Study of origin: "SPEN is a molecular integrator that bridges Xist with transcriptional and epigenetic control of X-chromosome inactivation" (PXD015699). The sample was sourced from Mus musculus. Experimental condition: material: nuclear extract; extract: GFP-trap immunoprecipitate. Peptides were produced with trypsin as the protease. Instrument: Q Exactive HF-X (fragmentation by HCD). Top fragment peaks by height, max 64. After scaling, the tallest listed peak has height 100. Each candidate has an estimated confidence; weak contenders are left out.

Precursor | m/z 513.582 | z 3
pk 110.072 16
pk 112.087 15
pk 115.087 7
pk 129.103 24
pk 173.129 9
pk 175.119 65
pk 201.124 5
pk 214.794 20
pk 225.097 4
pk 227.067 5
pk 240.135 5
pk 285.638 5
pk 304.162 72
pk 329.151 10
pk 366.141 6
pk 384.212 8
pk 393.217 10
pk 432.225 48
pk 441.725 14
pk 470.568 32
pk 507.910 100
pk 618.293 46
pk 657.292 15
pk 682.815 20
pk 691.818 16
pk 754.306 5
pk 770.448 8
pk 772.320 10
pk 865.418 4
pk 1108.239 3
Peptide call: EDRIPRDSHEER, 0.90
Calculated monoisotopic mass: 1537.7233 Da
Matched intensity: 81%
From protein: Zinc finger CCCH domain-containing protein 13 (Zc3h13, E9Q784)
Measured neutral mass: 1537.724 Da
Order not fixed by the main ion series: R3-R6, H9-E10
Fragment annotation:
* 175.119 = y1
* 304.162 = y2
* 285.638 = y4(2+)
* 657.292 = y5
* 329.151 = y5(2+)
* 772.320 = y6
* 432.225 = y10(3+)
* 470.568 = y11(3+)
* 384.212 = b6(2+)
* 441.725 = b7(2+)
* 618.293 = b10(2+)
* 682.815 = b11(2+)
* 754.306 = y6-H2O
* 227.067 = b2-H2O
* 865.418 = b7-NH3
* 507.910 = parent-NH3(3+)
* 225.097 = int. SH
* 110.072 = imm(H)
* 112.087 = imm(R-NH3)